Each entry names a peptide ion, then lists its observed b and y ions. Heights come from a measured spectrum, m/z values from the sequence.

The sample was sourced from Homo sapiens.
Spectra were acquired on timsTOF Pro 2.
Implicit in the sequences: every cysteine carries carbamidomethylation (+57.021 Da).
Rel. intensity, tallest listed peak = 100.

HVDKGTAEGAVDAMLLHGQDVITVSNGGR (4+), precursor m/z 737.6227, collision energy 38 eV
670.3393 = 100 [y13²⁺], 941.9756 = 93 [y18²⁺], 483.7356 = 90 [b10²⁺], 352.1616 = 89 [b3],
1073.0233 = 77 [b21²⁺], 966.4639 = 73 [b10], 726.8813 = 73 [y14²⁺], 690.3529 = 70 [y7],
533.2698 = 68 [b11²⁺], 490.2368 = 64 [y5], 709.3628 = 59 [b7], 480.2565 = 58 [b4],
589.3052 = 58 [y6], 590.7833 = 56 [b12²⁺], 803.4370 = 47 [y8], 848.9436 = 44 [y16²⁺],
1023.4891 = 40 [b20²⁺], 1055.5391 = 40 [y21²⁺], 991.5098 = 39 [y19²⁺], 884.4622 = 38 [y17²⁺],
902.5054 = 33 [y9], 509.2698 = 33 [y10²⁺], 838.4053 = 32 [b8], 1202.6124 = 31 [y12],
537.2780 = 27 [b5], 1145.5909 = 25 [y11], 1017.5323 = 14 [y10], 1452.7554 = 7 [y14]

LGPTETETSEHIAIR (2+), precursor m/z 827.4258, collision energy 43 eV
1285.6383 = 100 [y11], 359.2401 = 98 [y3], 926.5054 = 91 [y8], 472.3242 = 88 [y4],
1156.5957 = 79 [y10], 498.2558 = 73 [b5], 599.3035 = 58 [b6], 1055.5480 = 57 [y9],
728.3461 = 52 [b7], 268.1656 = 48 [b3], 1182.5273 = 46 [b11], 609.3831 = 44 [y5],
738.4257 = 43 [y6], 916.4258 = 37 [b9], 1386.6859 = 36 [y12], 829.3938 = 29 [b8],
825.4577 = 20 [y7], 1295.6113 = 8 [b12]

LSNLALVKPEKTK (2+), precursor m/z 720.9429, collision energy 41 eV
602.3508 = 100 [y5], 730.4457 = 54 [y6], 428.2504 = 45 [b4], 1013.6354 = 34 [y9],
829.5142 = 26 [y7]

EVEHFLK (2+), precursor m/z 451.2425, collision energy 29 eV
407.2653 = 100 [y3], 673.3668 = 92 [y5], 544.3242 = 62 [y4], 229.1183 = 32 [b2],
755.3723 = 29 [b6], 772.4352 = 28 [y6], 260.1969 = 27 [y2], 495.2198 = 27 [b4],
642.2882 = 21 [b5]

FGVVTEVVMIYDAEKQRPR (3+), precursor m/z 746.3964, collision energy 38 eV
1045.5568 = 100 [y18²⁺], 867.4538 = 93 [y14²⁺], 967.5118 = 88 [y16²⁺], 703.8641 = 70 [y11²⁺],
917.9777 = 66 [y15²⁺], 753.3983 = 55 [y12²⁺], 442.7567 = 54 [y7²⁺], 205.0972 = 50 [b2],
403.2340 = 49 [b4], 504.2816 = 47 [b5], 581.8018 = 44 [y9²⁺], 802.9325 = 43 [y13²⁺],
1017.0460 = 43 [y17²⁺], 831.4611 = 39 [b8], 1032.0352 = 39 [b18²⁺], 638.3439 = 35 [y10²⁺],
732.3926 = 35 [b7], 633.3243 = 32 [b6], 884.5061 = 32 [y7], 684.4264 = 27 [y5],
304.1656 = 25 [b3], 500.2701 = 18 [y8²⁺], 1505.7893 = 6 [y12]